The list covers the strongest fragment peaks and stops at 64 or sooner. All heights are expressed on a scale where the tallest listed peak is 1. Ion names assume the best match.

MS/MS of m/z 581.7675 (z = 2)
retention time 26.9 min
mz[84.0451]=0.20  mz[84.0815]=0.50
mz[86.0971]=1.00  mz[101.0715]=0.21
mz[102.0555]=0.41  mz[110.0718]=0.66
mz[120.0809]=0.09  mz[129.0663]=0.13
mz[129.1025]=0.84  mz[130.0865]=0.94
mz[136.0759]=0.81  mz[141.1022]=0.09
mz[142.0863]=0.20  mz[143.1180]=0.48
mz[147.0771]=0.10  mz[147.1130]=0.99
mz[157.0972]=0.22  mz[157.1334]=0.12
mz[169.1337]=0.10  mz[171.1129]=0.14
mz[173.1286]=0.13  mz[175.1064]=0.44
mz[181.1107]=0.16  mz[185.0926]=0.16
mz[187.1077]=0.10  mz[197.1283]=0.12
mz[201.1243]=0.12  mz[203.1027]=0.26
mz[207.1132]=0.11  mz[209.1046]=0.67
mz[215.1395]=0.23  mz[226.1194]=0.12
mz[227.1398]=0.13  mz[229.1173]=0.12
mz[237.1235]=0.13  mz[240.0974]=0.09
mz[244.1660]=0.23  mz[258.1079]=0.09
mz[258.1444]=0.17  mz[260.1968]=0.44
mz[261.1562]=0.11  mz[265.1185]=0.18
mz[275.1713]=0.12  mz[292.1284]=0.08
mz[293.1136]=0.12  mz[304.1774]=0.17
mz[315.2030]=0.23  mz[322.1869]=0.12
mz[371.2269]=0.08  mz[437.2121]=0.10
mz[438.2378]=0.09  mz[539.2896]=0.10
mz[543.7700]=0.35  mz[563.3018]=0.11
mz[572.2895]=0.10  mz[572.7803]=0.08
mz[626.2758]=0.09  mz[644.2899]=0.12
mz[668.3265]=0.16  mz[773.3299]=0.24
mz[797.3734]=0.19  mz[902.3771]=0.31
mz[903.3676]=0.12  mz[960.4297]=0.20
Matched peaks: y1+ +K = 147.1130, y2+ +Q = 275.1713, y3+ +Y = 438.2378, y4+ +T = 539.2896, y5+ +E = 668.3265, y6+ +E = 797.3734, y7+ +Y = 960.4297, b2+ +TT = 203.1027, y1-H2O+ = 129.1025, y1-NH3+ = 130.0865, y2-NH3+ = 258.1444, b2-H2O+ = 185.0926, a2+ = 175.1064, imm(E-H2O) = 84.0451, imm(K-NH3) = 84.0815, imm(Q) = 101.0715, imm(E) = 102.0555, imm(Y) = 136.0759
Interpretation: TTYEETYQK
P(correct): 99%
Alternative assignments: n/a
Mods: none
Formula: C51H75N11O20
Monoisotopic mass: 1161.5190 Da
Precursor mass error: +1.3 ppm
Backbone bonds with an ion: 7 of 8
Measured neutral mass: 1161.520 Da

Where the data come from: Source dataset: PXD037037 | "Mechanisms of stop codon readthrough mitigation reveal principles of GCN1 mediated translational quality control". The study covers Caenorhabditis elegans and Homo sapiens. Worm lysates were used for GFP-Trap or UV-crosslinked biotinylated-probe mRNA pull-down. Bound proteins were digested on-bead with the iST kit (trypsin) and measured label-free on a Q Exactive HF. Proteolysis was carried out with trypsin. Spectra were recorded on Q Exactive HF using HCD fragmentation.